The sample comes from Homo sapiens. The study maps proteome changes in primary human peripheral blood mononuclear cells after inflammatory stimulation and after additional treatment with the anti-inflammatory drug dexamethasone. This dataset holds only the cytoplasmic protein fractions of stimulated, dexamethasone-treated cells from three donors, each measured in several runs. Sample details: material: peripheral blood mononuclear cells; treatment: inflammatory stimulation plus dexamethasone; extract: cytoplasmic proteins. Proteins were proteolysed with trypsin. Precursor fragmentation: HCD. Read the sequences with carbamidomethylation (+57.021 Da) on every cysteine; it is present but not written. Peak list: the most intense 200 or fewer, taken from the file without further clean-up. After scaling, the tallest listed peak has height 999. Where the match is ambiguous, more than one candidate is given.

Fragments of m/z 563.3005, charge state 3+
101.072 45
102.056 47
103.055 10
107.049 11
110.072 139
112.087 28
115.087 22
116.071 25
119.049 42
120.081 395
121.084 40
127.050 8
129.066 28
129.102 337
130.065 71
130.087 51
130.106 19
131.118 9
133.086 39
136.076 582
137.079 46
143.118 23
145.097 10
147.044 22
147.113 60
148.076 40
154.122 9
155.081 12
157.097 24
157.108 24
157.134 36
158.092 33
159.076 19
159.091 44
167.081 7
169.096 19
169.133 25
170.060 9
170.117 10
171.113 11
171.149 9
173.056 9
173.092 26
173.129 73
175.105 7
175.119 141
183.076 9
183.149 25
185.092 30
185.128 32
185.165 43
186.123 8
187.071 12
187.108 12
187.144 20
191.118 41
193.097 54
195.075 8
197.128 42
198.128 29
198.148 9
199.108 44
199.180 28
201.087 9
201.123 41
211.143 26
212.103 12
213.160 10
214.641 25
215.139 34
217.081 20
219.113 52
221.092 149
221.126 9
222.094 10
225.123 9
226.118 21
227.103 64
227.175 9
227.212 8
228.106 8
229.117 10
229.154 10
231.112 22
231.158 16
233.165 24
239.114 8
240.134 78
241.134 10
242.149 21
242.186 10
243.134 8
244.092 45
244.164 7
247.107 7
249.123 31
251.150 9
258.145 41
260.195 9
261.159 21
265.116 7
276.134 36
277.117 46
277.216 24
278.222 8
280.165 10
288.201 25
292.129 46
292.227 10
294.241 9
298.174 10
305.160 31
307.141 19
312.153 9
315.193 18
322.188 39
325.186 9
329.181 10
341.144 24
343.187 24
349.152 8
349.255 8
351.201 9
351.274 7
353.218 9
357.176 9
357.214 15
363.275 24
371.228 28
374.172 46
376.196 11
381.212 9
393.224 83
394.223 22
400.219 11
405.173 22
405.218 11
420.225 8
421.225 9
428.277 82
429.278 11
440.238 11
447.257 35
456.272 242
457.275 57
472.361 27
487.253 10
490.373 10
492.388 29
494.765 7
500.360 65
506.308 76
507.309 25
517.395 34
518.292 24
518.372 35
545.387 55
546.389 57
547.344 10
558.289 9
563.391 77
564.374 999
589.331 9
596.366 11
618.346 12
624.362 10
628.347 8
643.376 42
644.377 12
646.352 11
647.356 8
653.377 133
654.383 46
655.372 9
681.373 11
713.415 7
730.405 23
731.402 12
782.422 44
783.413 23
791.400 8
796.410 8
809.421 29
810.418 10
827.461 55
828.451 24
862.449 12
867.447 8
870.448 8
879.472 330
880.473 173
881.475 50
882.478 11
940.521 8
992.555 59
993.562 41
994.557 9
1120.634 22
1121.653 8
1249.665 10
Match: YGAFEKIPEFIAFR
Certainty: 99%
PTMs: none | Mass error: +1.6 ppm | Matched intensity: 37% | Protein: N-alpha-acetyltransferase 25, NatB auxiliary subunit (NAA25, Q14CX7)
Annotation: 102.056 = Imm-E | 112.087 = Imm-R-NH3 | 120.081 = Imm-F | 121.084 = Imm-F+i | 136.076 = Imm-Y | 137.079 = Imm-Y+i | 157.108 = y1-H2O | 158.092 = y1-NH3 | 175.119 = y1 | 193.097 = a2 | 221.092 = b2 | 222.094 = b2+i | 276.134 = internal GAF | 292.129 = b3 | 305.160 = y2-NH3 | 322.188 = y2 | 353.218 = internal EKI-H2O | 371.228 = internal EKI | 374.172 = internal PEF | 376.196 = y3-NH3 | 393.224 = y3 | 394.223 = y3+i | 440.238 = y7^2 | 487.253 = internal IPEF | 506.308 = y4 | 507.309 = y4+i | 558.289 = internal PEFIA | 653.377 = y5 | 654.383 = y5+i | 782.422 = y6 | 809.421 = b7 | 810.418 = b7+i | 862.449 = y7-NH3 | 879.472 = y7 | 880.473 = y7+i | 881.475 = y7+2i | 882.478 = y7+3i | 992.555 = y8 | 993.562 = y8+i | 994.557 = y8+2i